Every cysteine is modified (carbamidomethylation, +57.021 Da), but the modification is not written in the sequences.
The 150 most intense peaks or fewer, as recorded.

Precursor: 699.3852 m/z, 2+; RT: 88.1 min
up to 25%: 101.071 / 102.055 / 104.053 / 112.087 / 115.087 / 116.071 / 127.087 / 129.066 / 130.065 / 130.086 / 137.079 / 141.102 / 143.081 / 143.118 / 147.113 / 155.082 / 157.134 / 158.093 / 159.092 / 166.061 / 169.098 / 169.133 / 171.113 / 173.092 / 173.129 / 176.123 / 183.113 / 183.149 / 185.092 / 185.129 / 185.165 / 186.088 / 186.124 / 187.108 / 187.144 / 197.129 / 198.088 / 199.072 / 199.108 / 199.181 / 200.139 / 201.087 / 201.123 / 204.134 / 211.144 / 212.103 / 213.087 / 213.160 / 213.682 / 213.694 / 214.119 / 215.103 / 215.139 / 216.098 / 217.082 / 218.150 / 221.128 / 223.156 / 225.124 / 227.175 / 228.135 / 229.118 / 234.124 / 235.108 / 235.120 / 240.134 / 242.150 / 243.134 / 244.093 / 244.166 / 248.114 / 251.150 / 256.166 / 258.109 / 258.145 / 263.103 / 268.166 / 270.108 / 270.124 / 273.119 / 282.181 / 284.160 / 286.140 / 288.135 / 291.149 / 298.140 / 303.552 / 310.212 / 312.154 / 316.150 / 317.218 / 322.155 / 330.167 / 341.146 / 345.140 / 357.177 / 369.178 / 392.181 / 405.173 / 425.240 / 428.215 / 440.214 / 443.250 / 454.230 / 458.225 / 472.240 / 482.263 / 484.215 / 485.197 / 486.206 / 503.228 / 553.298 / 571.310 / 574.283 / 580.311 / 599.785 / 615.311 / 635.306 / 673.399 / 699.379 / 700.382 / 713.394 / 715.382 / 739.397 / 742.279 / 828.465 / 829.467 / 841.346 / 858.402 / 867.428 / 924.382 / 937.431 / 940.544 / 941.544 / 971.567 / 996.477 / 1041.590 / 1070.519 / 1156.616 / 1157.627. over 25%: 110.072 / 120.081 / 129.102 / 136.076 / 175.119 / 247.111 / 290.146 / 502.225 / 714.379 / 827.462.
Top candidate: AAVDTLIVIPN[Deamidated]DR, probability 99%
PTMs: deamidation on N11
Error: -0.2 ppm
Explained intensity: 35%
Bonds covered: 11 of 12
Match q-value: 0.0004
Interpreted peaks: 175.119 y1; 290.146 y2; 405.173 y3; 502.225 y4; 615.311 y5; 714.379 y6; 827.462 y7; 940.544 y8; 1041.590 y9; 1156.616 y10; 143.081 b2; 242.150 b3; 357.177 b4; 458.225 b5; 571.310 b6; 158.093 y1-NH3; 273.119 y2-NH3; 484.215 y4-H2O; 485.197 y4-NH3; 440.214 b5-H2O; 553.298 b6-H2O; 115.087 a2; 286.140 int AVD; 298.140 int VDT-H2O; 310.212 int VIP; 312.154 int DTL-H2O; 316.150 int VDT; 330.167 int DTL; 425.240 int VIPN[Deamidated]; 443.250 int DTLI; 112.087 imm R-NH3; 176.123 y1 isotope; 291.149 y2 isotope; 503.228 y4 isotope; 715.382 y6 isotope; 828.465 y7 isotope; 829.467 y7 2nd isotope; 941.544 y8 isotope; 1157.627 y10 isotope

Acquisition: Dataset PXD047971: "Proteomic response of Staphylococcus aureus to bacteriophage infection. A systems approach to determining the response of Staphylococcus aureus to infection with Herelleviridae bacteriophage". The sample was sourced from Staphylococcus aureus. Experimental condition: strain: SA191REV (sequence type 239); material: cells; medium: LB. Digestion of the proteins employed trypsin. What were the spectra measured on? Q Exactive HF.